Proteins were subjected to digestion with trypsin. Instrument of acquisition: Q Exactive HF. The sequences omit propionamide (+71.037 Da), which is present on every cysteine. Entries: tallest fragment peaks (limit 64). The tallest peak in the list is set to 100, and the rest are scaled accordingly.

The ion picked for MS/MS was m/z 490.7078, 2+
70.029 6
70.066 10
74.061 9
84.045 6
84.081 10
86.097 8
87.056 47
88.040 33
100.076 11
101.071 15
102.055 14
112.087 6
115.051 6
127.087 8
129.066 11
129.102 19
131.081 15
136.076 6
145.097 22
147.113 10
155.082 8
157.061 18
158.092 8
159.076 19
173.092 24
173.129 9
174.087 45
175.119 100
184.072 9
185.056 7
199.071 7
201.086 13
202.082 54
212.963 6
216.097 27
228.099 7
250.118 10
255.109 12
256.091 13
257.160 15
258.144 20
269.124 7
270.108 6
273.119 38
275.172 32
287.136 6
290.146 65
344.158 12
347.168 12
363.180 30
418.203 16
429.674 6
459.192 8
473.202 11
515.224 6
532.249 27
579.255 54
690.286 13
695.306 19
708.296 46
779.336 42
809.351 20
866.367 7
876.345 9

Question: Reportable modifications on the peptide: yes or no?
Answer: None.

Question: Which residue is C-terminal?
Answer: Arginine [R].

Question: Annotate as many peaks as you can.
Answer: 84.045 immonium E-H2O; 87.056 a1; 102.055 immonium E; 112.087 immonium R-NH3; 131.081 int(SA-CO); 158.092 y1-NH3; 159.076 int(SA); 173.092 int(AE-CO); 174.087 a2; 175.119 y1; 184.072 b2-H2O; 185.056 b2-NH3; 201.086 int(AE); 202.082 b2; 255.109 b3-H2O; 256.091 b3-NH3; 273.119 b3; 363.180 y3; 579.255 y5; 690.286 y6-H2O; 708.296 y6; 779.336 y7; 866.367 y8

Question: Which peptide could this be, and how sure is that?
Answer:
#1 NSAESEGMR | 99%

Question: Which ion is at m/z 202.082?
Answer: m/z 202.082 is b2: the first 2 residues (NS), charge 1+.

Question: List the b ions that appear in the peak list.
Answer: b2 and b3.

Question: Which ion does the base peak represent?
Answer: That peak, m/z 175.119, is y1: the last residue (R), charge 1+.

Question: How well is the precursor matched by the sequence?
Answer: Compared with the calculated m/z (490.7087), the error amounts to -1.9 ppm.